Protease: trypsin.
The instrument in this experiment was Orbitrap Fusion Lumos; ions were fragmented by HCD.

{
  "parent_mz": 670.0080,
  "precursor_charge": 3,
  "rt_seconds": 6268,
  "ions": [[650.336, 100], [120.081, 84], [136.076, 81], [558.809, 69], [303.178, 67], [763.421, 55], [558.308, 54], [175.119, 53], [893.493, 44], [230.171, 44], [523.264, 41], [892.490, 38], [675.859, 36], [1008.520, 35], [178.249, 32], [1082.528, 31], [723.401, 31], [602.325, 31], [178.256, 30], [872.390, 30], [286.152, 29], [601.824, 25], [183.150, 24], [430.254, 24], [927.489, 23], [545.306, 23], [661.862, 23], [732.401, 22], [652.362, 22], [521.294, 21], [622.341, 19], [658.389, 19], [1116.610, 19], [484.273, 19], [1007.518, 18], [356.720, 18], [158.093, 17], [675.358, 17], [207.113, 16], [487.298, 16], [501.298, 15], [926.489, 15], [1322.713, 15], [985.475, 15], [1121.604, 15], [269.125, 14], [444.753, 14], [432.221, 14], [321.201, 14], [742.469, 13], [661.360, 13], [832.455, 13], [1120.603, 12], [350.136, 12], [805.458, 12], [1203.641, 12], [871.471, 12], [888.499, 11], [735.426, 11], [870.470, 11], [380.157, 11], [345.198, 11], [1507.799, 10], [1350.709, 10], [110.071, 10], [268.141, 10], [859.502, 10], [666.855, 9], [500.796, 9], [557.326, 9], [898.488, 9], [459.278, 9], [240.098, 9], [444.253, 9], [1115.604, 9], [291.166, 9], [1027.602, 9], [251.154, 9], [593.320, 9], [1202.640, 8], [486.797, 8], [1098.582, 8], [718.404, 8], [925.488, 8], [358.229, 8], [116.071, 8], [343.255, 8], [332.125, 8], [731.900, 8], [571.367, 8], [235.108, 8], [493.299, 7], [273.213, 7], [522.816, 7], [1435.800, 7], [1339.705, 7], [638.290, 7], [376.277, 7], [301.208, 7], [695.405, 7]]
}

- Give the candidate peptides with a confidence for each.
  [+229.1629]-AGYELYPLSFDYGQR
Certainty: near certain, 99%
Lower-ranked matches: -

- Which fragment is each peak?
  * 120.081 = immonium F
* 136.076 = immonium Y
* 158.093 = y(1)-NH3
* 175.119 = y(1)
* 230.171 = intact tag
* 273.213 = a(1)
* 286.152 = y(2)-NH3
* 301.208 = b(1)
* 303.178 = y(2)
* 332.125 = internal GYE-H2O
* 350.136 = internal GYE
* 358.229 = b(2)
* 493.299 = a(3)
* 521.294 = b(3)
* 523.264 = y(4)
* 622.341 = a(4)
* 638.290 = y(5)
* 650.336 = b(4)
* 735.426 = a(5)
* 763.421 = b(5)
* 872.390 = y(7)
* 898.488 = a(6)
* 926.489 = b(6)
* 985.475 = y(8)
* 1082.528 = y(9)
Probable co-eluting peptide: [+229.1629]-DRPAAFLDSFLIEQR, charge 3, m/z 669.70; its peaks: y(3) 432.221, b(2) 501.298, y(4) 545.306, y(5) 658.389, y(6) 805.458, y(7) 892.490, y(8) 1007.518, b(8) 1115.604, y(9) 1120.603, b(9) 1202.640